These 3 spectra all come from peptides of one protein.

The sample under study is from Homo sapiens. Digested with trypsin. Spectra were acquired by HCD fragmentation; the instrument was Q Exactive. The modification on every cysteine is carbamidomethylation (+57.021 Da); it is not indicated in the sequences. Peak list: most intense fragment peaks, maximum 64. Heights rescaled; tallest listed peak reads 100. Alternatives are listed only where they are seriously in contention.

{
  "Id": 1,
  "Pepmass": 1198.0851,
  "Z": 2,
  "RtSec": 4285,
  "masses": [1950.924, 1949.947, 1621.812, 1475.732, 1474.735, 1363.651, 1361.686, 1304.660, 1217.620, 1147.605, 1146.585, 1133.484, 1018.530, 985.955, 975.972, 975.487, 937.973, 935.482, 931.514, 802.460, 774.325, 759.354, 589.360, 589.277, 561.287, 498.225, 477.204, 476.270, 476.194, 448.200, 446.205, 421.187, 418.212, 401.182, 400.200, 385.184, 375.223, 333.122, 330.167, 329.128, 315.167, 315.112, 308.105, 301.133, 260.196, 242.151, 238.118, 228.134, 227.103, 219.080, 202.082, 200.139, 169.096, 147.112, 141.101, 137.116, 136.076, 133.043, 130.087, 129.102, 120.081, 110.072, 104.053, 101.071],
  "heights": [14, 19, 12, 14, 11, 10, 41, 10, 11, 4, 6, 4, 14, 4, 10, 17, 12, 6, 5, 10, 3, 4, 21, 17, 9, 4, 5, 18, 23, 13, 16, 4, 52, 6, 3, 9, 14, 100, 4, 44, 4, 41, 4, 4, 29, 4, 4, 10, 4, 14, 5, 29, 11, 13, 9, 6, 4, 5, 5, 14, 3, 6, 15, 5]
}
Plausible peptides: {"MSNIPACFLGSAQSENVLTDIK": 0.99}
Peak identities:
m/z 101.07: imm(Q)
m/z 104.05: imm(M)
m/z 120.08: imm(F)
m/z 129.10: y1-H2O
m/z 130.09: y1-NH3
m/z 133.04: imm(C(cam))
m/z 141.10: internal PA-CO
m/z 147.11: y1
m/z 169.10: internal PA
m/z 200.14: internal NI-CO
m/z 202.08: internal SN
m/z 219.08: b2
m/z 228.13: internal NI
m/z 260.20: y2
m/z 308.11: internal CF
m/z 315.11: b3-H2O
m/z 315.17: internal SNI
m/z 329.13: internal PAC
m/z 330.17: internal LTD
m/z 333.12: b3
m/z 375.22: y3
m/z 418.21: a4
m/z 421.19: internal CFL
m/z 446.21: b4
m/z 476.19: internal PACF
m/z 476.27: y4
m/z 589.28: internal PACFL
m/z 589.36: y5
m/z 774.33: b7
m/z 802.46: y7
m/z 931.51: y8
m/z 975.49: y18(2+)
m/z 1018.53: y9
m/z 1146.59: y10
m/z 1217.62: y11
m/z 1304.66: y12
m/z 1361.69: y13
m/z 1621.81: y15
m/z 1949.95: y18

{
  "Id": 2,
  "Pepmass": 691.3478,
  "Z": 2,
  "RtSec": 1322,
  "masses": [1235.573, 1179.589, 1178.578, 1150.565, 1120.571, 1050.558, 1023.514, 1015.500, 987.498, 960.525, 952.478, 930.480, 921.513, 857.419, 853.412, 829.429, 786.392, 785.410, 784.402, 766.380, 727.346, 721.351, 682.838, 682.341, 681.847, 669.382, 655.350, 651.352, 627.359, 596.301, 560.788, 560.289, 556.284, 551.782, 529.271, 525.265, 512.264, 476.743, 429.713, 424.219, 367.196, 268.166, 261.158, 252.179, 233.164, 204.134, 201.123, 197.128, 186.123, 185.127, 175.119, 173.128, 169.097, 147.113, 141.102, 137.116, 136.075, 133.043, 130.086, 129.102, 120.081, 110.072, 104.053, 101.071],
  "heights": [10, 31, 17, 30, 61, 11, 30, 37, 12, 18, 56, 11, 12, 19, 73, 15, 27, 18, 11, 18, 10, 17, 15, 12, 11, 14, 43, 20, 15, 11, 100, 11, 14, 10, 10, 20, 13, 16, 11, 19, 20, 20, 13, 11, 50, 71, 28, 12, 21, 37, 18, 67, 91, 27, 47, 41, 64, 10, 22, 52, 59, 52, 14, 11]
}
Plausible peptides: {"RDNVAVMATGYGK": 0.99}
Peak identities:
m/z 104.05: imm(M)
m/z 129.10: y1-H2O
m/z 130.09: y1-NH3
m/z 136.08: imm(Y)
m/z 147.11: y1
m/z 186.12: y2-H2O
m/z 204.13: y2
m/z 367.20: y3
m/z 424.22: y4
m/z 525.27: y5
m/z 556.28: b5
m/z 596.30: y6
m/z 627.36: a6
m/z 655.35: b6
m/z 682.34: parent-H2O(2+)
m/z 682.84: parent-NH3(2+)
m/z 727.35: y7
m/z 786.39: b7
m/z 829.43: a8
m/z 857.42: b8
m/z 987.50: a10
m/z 1015.50: b10
m/z 1150.57: a11
m/z 1178.58: b11
m/z 1235.57: b12

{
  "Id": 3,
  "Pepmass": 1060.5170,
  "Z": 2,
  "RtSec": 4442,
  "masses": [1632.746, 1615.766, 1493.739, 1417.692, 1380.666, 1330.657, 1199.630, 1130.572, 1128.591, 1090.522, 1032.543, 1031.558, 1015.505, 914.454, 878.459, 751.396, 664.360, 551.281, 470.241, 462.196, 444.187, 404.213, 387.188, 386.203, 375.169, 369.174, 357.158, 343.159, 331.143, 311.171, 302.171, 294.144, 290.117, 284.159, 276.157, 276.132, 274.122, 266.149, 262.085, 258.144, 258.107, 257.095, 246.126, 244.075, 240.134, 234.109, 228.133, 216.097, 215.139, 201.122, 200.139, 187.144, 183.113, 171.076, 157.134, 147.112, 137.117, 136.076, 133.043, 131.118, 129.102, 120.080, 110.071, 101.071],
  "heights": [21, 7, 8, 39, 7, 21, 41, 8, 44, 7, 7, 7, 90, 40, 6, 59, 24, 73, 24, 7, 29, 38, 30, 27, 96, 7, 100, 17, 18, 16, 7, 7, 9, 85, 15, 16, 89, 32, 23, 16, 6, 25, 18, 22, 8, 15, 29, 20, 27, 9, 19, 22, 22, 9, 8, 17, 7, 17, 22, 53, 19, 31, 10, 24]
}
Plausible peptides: {"ICTLSQSMAITYSLFQEK": 0.90}
Peak identities:
m/z 101.07: imm(Q)
m/z 120.08: imm(F)
m/z 129.10: y1-H2O
m/z 133.04: imm(C(cam))
m/z 136.08: imm(Y)
m/z 147.11: y1
m/z 183.11: internal LS-H2O
m/z 187.14: internal TL-CO
m/z 201.12: internal LS
m/z 215.14: internal TL
m/z 216.10: internal SQ
m/z 244.08: internal CT-H2O
m/z 246.13: a2
m/z 258.11: internal QE
m/z 258.14: y2-H2O
m/z 262.09: internal CT
m/z 274.12: b2
m/z 276.13: internal FQ
m/z 276.16: y2
m/z 284.16: internal TLS-H2O
m/z 290.12: internal SMA
m/z 302.17: internal TLS
m/z 357.16: b3-H2O
m/z 375.17: b3
m/z 386.20: y3-H2O
m/z 387.19: y3-NH3
m/z 404.21: y3
m/z 470.24: b4-H2O
m/z 551.28: y4
m/z 664.36: y5
m/z 751.40: y6
m/z 914.45: y7
m/z 1015.51: y8
m/z 1128.59: y9
m/z 1199.63: y10
m/z 1330.66: y11
m/z 1417.69: y12
m/z 1615.77: y14-NH3

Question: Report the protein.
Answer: Bifunctional 3'-5' exonuclease/ATP-dependent helicase WRN (WRN, Q14191).

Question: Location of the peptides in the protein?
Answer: RDNVAVMATGYGK (565-577), MSNIPACFLGSAQSENVLTDIK (611-632), ICTLSQSMAITYSLFQEK (1252-1269).

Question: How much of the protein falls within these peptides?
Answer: Of the 1432 residues in the protein, the peptides cover 53, or 4%.